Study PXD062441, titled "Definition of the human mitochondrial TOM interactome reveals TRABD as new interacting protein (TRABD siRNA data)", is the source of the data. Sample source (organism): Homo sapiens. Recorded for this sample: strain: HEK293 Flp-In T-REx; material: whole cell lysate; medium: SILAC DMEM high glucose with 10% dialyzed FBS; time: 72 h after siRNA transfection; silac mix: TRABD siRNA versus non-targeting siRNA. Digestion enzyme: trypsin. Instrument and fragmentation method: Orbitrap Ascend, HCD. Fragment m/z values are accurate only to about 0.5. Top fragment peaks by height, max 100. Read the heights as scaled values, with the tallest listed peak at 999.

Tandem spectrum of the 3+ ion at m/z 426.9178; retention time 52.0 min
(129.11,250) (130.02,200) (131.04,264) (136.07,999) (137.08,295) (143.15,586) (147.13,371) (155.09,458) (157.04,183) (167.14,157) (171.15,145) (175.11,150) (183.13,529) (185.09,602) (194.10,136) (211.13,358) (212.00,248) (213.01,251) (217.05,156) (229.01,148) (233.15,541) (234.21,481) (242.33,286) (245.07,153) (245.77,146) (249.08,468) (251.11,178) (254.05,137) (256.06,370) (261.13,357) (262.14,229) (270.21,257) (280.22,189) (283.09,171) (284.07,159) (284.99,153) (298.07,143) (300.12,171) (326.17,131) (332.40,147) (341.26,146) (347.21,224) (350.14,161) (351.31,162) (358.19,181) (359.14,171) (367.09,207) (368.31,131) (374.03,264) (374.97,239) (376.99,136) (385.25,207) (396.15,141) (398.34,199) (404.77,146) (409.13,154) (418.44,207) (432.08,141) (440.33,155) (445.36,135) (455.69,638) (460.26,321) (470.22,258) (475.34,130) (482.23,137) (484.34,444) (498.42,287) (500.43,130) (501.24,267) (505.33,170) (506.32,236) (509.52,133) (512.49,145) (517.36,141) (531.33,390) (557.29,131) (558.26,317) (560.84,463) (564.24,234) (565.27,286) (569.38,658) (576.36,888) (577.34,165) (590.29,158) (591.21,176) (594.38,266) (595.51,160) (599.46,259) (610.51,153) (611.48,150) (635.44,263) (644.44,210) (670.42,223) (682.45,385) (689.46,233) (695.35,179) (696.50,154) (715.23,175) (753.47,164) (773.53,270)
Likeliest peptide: (+57.02)-TPLHEIALSIK
ID confidence: 75%
Interpreted peaks: 147.13 y1 | 256.06 b2 | 347.21 y3 | 455.69 y8^2 | 460.26 y4 | 506.32 b4 | 512.49 y9^2 | 531.33 y5 | 560.84 y10^2 | 635.44 b5 | 644.44 y6 | 773.53 y7